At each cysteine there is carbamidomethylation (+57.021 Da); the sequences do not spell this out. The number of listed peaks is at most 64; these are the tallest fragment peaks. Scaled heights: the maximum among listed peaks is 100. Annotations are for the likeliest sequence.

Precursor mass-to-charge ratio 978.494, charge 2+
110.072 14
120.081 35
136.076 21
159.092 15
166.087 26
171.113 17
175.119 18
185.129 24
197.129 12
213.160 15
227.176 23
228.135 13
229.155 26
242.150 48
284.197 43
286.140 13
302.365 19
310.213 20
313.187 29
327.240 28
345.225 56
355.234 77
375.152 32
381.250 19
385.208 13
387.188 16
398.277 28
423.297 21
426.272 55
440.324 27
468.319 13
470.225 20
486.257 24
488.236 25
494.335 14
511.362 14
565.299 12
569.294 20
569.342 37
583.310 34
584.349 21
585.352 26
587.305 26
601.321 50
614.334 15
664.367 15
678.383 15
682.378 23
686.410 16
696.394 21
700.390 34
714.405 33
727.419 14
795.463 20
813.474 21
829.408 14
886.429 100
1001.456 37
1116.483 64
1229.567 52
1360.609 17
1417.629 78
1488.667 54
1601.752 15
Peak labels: 175.119 = y1, 345.225 = y3, 829.408 = y7, 886.429 = y8, 1001.456 = y9, 1116.483 = y10, 1229.567 = y11, 1360.609 = y12, 1417.629 = y13, 1488.667 = y14, 1601.752 = y15, 171.113 = b2, 284.197 = b3, 355.234 = b4, 468.319 = b5, 727.419 = b8, 327.240 = a4, 440.324 = a5, 242.150 = internal-GIA, 286.140 = internal-DGL, 313.187 = internal-ALAG
ID: LGIALAGMIDDGPEE[Methyl]DGLR - 0.40; LGIALAGMIDDGPE[Methyl]EDGLR - 0.40; LGIALAGMIDDGPEED[Methyl]GLR - 0.05

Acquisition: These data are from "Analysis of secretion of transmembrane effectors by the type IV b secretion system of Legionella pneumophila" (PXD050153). The biological source of the sample is Legionella pneumophila. The protease used was trypsin. The instrument in this experiment was Q Exactive; ions were fragmented by HCD.